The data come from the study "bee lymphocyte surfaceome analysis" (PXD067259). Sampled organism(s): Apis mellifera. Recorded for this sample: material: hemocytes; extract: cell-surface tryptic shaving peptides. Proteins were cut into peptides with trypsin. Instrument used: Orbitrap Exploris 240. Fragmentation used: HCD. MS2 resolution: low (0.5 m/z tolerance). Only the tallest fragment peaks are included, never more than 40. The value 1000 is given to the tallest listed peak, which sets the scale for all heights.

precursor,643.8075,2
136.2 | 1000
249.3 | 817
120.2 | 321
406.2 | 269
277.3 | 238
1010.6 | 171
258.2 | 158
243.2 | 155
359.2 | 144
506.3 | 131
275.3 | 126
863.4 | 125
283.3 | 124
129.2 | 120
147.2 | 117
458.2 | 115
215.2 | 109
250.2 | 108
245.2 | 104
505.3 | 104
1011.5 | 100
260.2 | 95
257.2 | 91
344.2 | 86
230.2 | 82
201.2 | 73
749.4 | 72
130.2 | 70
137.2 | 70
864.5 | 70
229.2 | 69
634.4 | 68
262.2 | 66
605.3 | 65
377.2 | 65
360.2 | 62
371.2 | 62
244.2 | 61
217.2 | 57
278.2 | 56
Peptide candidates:
1) LYFNDEVMQK (0.99)
Modified residues: none | Theoretical neutral mass: 1285.6013 Da | Share of listed intensity explained: 65% | Bond coverage: 7 of 9 | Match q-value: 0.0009 | From protein: Hexamerin 70b (Hex70b, Q6J4Q1) | Location: 167-176 | Protein's organism: Apis mellifera | Peptide ends: one end was not made by the enzyme
Labelled peaks: 136.2 -> imm Y, 249.3 -> a2, 120.2 -> imm F, 406.2 -> y3 or b3-18, 277.3 -> b2, 1010.6 -> y8, 258.2 -> y2-17, 275.3 -> y2, 863.4 -> y7, 129.2 -> y1-18, 147.2 -> y1, 505.3 -> y4, 1011.5 -> y8 13C, 257.2 -> y2-18, 749.4 -> y6, 634.4 -> y5